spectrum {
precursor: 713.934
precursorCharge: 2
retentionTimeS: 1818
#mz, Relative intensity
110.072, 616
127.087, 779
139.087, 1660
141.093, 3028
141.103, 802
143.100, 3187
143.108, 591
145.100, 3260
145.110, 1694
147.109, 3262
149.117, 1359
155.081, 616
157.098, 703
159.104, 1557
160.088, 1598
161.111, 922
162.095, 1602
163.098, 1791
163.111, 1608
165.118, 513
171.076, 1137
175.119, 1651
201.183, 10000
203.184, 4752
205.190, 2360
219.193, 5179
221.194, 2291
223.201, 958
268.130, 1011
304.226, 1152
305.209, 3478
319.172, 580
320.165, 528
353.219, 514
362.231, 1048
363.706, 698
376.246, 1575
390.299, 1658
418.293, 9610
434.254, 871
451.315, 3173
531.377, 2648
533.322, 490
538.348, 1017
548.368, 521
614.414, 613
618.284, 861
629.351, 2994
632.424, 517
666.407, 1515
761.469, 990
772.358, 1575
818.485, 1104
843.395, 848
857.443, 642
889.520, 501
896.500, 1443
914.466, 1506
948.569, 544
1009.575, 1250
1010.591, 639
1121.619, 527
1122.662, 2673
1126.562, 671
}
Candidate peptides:
1) [iTRAQ8plex]-LITEGASK[iTRAQ8plex]: 99%
Modified residues: an iTRAQ 8-plex tag on the N-terminus and an iTRAQ 8-plex tag on K8
Chemical formula: C49[13C]14H111N15[15N]2O19
Marked peaks: whole tag 305.209, a1 390.299, b1 418.293, y1 451.315, b2 531.377, y2 538.348, b3-H2O 614.414, b3 632.424, y4 666.407, b4 761.469, b5 818.485, b6 889.520, y6 896.500, y7 1009.575

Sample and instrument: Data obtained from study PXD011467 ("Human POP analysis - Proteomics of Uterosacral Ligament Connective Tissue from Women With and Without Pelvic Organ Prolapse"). The origin of the sample is Homo sapiens. Protease for the digest: trypsin. Tandem mass spectra were obtained on Q Exactive.